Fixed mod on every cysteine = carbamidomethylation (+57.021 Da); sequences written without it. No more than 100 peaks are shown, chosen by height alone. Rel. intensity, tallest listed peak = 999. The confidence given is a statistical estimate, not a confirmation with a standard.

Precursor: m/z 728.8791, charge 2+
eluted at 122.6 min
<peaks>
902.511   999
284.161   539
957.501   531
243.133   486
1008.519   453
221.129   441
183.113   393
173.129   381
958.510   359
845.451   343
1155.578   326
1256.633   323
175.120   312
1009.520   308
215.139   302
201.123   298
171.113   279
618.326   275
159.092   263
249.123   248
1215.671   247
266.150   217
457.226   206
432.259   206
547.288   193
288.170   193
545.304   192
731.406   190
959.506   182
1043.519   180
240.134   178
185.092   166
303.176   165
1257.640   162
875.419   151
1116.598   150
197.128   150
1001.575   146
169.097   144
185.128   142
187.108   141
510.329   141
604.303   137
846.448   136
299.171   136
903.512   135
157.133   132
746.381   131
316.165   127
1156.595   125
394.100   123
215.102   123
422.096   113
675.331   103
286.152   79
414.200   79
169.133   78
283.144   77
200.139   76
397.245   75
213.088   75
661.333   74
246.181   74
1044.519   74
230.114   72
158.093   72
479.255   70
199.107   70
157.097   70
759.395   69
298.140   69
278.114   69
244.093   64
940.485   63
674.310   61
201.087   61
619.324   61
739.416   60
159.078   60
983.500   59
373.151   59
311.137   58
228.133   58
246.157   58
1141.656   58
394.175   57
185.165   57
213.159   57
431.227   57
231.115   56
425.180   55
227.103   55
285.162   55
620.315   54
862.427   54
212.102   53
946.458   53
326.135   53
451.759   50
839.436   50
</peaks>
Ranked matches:
  VTTFYNLADWVK (0.99)
Modifications: none; Calculated mass: 1455.7398 Da; Precursor mass error: +2.6 ppm; Cleavages seen: 9 of 11; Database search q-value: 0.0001; From protein: SnoaL-like domain-containing protein (SPOA0074, Q5LLF3); Location: 116-127; Observed mass: 1455.744 Da
Assignments:
246.181  y2
432.259  y3
547.288  y4
618.326  y5
731.406  y6
845.451  y7
1008.519  y8
1155.578  y9
1256.633  y10
201.123  b2
839.436  b7
620.315  y10-NH3++
183.113  b2-H2O
284.161  b3-H2O
431.227  b4-H2O
173.129  a2
299.171  int NLA
373.151  int ADW
414.200  int NLAD
425.180  int FYN
159.092  imm(W)
285.162  b3-H2O M+1
619.324  y5 M+1
846.448  y7 M+1
1009.520  y8 M+1
1257.640  y10 M+1
Further peaks fit a co-eluting peptide: SPVLLPFTQAAVPTVDLEQR [z=3] - y1 175.120, b2 185.092, y2 303.176, b4 397.245, b5 510.329, y4 545.304, y6 759.395, y8 957.501

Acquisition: The study's record names Alteromonas macleodii and Ruegeria pomeroyi DSS-3. The sample: strain: DSS-3; material: cells; medium: acetate. The peptides result from digestion with trypsin. Note that the instrument was Orbitrap Fusion.